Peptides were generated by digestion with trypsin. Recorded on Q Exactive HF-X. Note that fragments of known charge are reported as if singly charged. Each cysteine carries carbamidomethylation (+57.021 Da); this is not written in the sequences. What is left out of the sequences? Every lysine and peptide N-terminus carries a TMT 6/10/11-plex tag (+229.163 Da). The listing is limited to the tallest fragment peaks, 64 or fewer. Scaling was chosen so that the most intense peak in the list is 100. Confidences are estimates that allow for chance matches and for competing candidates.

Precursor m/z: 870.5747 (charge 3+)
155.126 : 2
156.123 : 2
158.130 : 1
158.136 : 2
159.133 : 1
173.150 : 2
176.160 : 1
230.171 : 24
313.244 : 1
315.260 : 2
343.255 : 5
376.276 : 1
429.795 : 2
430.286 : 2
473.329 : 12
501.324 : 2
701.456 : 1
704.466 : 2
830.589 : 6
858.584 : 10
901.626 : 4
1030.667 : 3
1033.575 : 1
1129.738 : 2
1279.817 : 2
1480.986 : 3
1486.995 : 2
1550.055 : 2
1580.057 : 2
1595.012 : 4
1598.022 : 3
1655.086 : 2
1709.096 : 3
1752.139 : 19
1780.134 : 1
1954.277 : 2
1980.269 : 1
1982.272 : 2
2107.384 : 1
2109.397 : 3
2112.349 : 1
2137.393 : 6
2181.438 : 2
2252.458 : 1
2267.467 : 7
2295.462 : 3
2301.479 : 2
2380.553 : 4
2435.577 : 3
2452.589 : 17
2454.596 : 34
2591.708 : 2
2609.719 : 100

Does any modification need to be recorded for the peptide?
None.

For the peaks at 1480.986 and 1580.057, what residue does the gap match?
The observed gap, 99.071, agrees with the residue mass of valine (V), 99.068.

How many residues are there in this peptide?
Its length is 14 residues.

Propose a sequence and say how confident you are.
{"LSAKPPAKVEAKPK": "99%"}

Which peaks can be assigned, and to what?
230.171: whole tag, 315.260: a1, 343.255: b1, 376.276: y1, 429.795: b4^2, 430.286: b2, 473.329: y2, 501.324: b3, 830.589: y3, 858.584: b4, 901.626: y4, 1030.667: y5, 1129.738: y6, 1480.986: b8, 1486.995: y7, 1580.057: b9, 1655.086: y9, 1709.096: b10, 1752.139: y10, 1780.134: b11, 2109.397: y11, 2137.393: b12, 2267.467: y13, 2609.719: p